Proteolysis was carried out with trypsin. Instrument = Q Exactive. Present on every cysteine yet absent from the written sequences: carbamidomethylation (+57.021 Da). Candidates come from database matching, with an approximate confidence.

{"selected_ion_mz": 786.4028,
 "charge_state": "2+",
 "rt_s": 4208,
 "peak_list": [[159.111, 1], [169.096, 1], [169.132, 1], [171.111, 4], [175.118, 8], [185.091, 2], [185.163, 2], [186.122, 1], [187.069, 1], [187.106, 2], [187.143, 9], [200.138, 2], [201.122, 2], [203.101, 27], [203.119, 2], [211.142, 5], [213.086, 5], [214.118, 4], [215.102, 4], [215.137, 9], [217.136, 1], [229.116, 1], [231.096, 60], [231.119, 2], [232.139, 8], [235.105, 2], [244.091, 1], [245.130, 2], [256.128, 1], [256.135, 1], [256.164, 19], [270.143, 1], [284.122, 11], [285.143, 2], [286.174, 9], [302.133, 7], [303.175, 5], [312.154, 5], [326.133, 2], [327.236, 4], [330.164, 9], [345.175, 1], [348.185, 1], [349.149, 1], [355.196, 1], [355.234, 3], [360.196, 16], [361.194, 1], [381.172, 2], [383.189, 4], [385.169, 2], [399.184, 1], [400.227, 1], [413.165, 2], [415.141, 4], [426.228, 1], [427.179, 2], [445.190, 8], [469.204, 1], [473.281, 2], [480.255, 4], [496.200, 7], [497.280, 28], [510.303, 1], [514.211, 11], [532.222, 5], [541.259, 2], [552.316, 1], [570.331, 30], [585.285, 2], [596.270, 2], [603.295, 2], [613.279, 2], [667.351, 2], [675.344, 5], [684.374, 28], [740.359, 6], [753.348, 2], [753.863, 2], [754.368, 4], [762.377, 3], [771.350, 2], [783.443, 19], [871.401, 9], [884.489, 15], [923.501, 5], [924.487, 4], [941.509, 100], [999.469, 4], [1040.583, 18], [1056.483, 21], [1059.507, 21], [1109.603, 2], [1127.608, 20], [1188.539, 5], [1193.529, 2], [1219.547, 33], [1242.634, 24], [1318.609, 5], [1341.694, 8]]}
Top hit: TEVDSVGTVNPIGAGR
Reliability: secure
Other possibilities: -
Modifications: none
Calculated mass: 1570.7951 Da
Error: -2.6 ppm
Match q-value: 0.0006
Neutral mass: 1570.791 Da
Fragment annotation: 159.111 SV-CO internal, 169.096 SV-H2O internal, 171.111 IG internal, 175.118 y1, 186.122 VN-CO internal, 187.106 SV internal, 201.122 TV internal, 203.101 a2, 211.142 PI internal, 213.086 b2-H2O, 214.118 VN internal, 215.102 VD internal, 229.116 EV internal, 231.096 b2, 232.139 y2, 284.122 VDS-H2O internal, 302.133 VDS internal, 303.175 y3, 312.154 b3-H2O, 330.164 b3, 345.175 SVGT internal, 360.196 y4, 427.179 b4-H2O, 445.190 b4, 473.281 y5, 514.211 b5-H2O, 532.222 b5, 570.331 y6, 613.279 b6-H2O, 667.351 y7-NH3, 684.374 y7, 771.350 b8-H2O, 783.443 y8, 884.489 y9, 923.501 y10-H2O, 924.487 y10-NH3, 941.509 y10, 1040.583 y11, 1109.603 y12-H2O, 1127.608 y12, 1242.634 y13, 1341.694 y14
Further peaks fit a co-eluting peptide: AALVYGQMNEPPGAR, charge 2, m/z 787.39; its peaks: 256.164 b3, 355.234 b4, 400.227 y4, 497.280 y5, 740.359 y7, 871.401 y8, 1056.483 y10, 1219.547 y11, 1318.609 y12